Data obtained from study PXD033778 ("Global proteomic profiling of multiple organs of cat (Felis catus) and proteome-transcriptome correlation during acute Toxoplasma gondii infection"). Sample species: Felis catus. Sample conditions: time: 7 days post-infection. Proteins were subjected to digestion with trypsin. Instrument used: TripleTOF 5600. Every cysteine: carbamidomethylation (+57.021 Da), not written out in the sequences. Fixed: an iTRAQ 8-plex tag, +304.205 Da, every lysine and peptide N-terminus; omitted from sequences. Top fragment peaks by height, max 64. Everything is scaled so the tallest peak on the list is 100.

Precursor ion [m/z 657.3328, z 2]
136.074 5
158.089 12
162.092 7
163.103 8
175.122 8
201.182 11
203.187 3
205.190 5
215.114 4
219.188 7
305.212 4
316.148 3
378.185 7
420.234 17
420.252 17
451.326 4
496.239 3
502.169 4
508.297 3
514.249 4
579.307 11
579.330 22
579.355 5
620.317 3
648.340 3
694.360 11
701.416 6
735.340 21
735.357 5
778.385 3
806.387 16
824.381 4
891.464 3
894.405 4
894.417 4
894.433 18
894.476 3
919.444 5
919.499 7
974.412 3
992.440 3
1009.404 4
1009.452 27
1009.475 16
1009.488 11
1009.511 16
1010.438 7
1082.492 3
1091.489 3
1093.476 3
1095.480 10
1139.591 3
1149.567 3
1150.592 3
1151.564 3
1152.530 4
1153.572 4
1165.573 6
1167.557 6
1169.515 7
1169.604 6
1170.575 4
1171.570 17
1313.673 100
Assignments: 136.074 [immonium Y]; 175.122 [y1+]; 215.114 [y2-NH3+]; 305.212 [intact tag]; 420.234 [b1+]; 508.297 [y4+]; 579.330 [y5+]; 620.317 [b3+]; 648.340 [prec-H2O++]; 694.360 [y6+]; 735.340 [b4+]; 806.387 [b5+]; 894.433 [y8+]; 1313.673 [prec+]
Interpretation: DAEDAIYGR - 0.99
PTMs: only the fixed ones
Molecular formula: C49[13C]7H88N15[15N]O20
Precursor error: -4.2 ppm
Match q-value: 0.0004
Protein match: RRM domain-containing protein (SRSF9, A0ABI8A1G2)
Organism: Felis catus
Residues whose order the peaks leave open: A2-E3, I6-G8